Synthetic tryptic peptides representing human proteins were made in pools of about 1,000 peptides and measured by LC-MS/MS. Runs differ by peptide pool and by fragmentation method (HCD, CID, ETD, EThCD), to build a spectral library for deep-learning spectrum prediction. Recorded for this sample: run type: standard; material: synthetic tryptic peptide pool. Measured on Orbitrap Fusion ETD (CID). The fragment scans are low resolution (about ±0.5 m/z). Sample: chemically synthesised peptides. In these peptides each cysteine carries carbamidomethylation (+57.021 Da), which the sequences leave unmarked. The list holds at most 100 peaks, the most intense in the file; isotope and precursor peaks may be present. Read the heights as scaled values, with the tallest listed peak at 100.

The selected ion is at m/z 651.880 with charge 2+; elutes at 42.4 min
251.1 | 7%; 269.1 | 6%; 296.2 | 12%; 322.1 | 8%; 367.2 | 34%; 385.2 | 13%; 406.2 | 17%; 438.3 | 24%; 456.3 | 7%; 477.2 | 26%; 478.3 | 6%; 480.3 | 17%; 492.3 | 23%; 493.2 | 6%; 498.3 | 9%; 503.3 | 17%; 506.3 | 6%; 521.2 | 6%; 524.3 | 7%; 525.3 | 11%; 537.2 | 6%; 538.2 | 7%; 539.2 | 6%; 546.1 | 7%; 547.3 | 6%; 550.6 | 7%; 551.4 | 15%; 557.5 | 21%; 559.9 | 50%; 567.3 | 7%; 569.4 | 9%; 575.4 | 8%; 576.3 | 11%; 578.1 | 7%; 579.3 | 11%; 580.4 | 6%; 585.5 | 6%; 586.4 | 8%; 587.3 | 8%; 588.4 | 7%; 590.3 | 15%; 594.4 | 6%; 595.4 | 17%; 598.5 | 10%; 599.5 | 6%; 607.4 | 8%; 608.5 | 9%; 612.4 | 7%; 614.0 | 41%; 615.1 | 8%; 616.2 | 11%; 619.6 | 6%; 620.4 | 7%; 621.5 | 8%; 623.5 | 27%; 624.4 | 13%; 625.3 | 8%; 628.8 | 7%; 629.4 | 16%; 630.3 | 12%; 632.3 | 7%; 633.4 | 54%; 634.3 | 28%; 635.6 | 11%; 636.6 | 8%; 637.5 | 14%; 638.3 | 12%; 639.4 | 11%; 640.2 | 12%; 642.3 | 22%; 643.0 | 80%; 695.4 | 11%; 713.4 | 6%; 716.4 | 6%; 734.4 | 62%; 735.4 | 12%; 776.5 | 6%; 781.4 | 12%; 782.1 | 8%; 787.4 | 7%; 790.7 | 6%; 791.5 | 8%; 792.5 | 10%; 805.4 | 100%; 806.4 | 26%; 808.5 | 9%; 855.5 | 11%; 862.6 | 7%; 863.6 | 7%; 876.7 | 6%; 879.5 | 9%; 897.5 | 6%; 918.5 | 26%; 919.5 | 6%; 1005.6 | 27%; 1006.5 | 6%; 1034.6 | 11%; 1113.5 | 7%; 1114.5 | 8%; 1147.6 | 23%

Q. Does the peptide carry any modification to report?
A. Nope.

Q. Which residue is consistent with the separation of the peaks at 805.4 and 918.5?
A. Observed difference: 113.1. Matching residue: leucine or isoleucine (L/I). Residue mass: 113.1.

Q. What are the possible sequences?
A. LALSIASGLAHLH, very high, 99%

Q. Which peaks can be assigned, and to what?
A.
ion	m/z
y2	269.1
y3	406.2
y4	477.2
y5	590.3
y7	734.4
y8	805.4
y9	918.5
y10	1005.6
y10++	503.3
y11++	559.9
y12++	595.4
b4	385.2
b5	498.3
b6	569.4
b8	713.4
b10	897.5
b11	1034.6
b12	1147.6
y2-H2O	251.1
y7-H2O	716.4
y8-H2O	787.4
b4-H2O	367.2
b5-H2O	480.3
b8-H2O	695.4
b9-H2O	808.5
b10-H2O	879.5
precursor-H2O++	643.0
y4 isotope	478.3
y7 isotope	735.4
y8 isotope	806.4
y9 isotope	919.5
y10 isotope	1006.5

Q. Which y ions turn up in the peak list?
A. y2, y3, y4, y5, y7, y8, y9, y10, y11 and y12.

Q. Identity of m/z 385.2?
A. m/z 385.2 is labelled b4, which refers to the first 4 residues (LALS), charge 1+.

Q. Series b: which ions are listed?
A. b4, b5, b6, b8, b10, b11 and b12.

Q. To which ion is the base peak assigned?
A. The peak at m/z 805.4 belongs to y8, i.e. the last 8 residues (ASGLAHLH), charge 1+.